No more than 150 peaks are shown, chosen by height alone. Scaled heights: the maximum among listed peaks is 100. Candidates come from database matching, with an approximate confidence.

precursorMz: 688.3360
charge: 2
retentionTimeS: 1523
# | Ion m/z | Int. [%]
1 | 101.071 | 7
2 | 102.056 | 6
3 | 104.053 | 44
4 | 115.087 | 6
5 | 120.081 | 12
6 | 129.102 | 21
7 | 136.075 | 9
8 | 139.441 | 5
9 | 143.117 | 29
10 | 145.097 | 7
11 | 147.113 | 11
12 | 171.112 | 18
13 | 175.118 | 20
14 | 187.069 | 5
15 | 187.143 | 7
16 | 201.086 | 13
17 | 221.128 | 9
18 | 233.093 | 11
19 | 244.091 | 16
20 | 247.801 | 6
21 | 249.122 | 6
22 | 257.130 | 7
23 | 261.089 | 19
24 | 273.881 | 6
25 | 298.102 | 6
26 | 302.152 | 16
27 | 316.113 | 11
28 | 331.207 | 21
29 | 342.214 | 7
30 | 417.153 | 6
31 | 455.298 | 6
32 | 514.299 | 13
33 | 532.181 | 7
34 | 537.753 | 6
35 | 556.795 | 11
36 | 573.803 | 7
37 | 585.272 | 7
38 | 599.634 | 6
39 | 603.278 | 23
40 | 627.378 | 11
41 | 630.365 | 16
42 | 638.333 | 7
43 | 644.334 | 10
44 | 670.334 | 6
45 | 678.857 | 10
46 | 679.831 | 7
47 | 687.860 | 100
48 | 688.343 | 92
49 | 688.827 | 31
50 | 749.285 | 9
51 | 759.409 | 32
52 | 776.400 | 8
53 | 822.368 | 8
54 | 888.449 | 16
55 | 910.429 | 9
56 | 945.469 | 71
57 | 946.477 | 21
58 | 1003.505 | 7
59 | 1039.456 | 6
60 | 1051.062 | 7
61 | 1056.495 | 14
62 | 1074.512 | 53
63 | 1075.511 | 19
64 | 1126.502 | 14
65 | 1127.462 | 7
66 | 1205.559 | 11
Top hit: GLMEGEEGK(gg)GVR
ID confidence: 99%
PTMs: a diglycine remnant of ubiquitin on K9 | Monoisotopic mass: 1374.6562 Da | Intensity explained: 46% | Backbone bonds with an ion: 8 of 11 | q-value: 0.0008 | Residues the ladder does not order: G1-L2, G8-K9, G10-V11
Identified fragments:
mz,ion
102.056,imm(E)
104.053,imm(M)
143.117,a2
171.112,b2
175.118,y1
187.069,int EG
233.093,int ME-CO
261.089,int ME
298.102,int EGE-H2O
302.152,b3
316.113,int EGE
331.207,y3
537.753,y9²⁺
603.278,y10²⁺
630.365,y5
759.409,y6
888.449,y7
945.469,y8
946.477,y8 M+1
1056.495,y9-H2O
1074.512,y9
1075.511,y9 M+1
1205.559,y10

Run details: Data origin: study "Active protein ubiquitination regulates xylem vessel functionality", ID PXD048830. Taxon: Arabidopsis thaliana. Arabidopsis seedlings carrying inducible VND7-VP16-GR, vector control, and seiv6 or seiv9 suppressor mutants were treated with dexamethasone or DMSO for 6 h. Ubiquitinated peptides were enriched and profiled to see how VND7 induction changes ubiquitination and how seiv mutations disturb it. The digesting enzyme was trypsin. Spectra were recorded on Q Exactive Plus using HCD fragmentation.